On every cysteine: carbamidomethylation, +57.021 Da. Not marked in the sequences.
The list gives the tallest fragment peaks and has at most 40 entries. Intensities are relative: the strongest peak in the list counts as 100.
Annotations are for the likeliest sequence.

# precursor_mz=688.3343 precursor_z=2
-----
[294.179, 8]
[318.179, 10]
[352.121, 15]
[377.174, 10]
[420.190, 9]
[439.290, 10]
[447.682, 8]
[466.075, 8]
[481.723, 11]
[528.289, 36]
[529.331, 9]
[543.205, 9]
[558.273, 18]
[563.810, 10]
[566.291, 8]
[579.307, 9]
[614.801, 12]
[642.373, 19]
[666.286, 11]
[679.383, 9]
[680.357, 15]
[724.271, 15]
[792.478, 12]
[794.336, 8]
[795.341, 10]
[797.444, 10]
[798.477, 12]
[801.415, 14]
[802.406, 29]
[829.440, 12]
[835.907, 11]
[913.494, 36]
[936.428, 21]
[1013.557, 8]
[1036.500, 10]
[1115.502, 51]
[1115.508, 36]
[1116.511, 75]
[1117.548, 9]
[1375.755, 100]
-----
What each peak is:
1115.508: y9+
528.289: y4+
614.801: y10++
318.179: b3+
294.179: y2+
Assignment: FIGPCCLPHFK
Match confidence: 0.99
Formula: C64H94N16O14S2
Theoretical neutral mass: 1374.6577 Da
Cleavages seen: 5 of 10
Protein's organism: Mus musculus
Observed mass: 1374.654 Da
Specificity: one end was not made by the enzyme
Order taken from the database: P4-L7, P8-H9, F10-K11

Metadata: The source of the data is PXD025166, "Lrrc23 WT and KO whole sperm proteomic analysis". The specimen is from Mus musculus. Recorded for this sample: material: sperm; genotype: wild type; extract: urea lysate, trypsin digest. The enzyme used for digestion was trypsin. Measured on timsTOF Pro.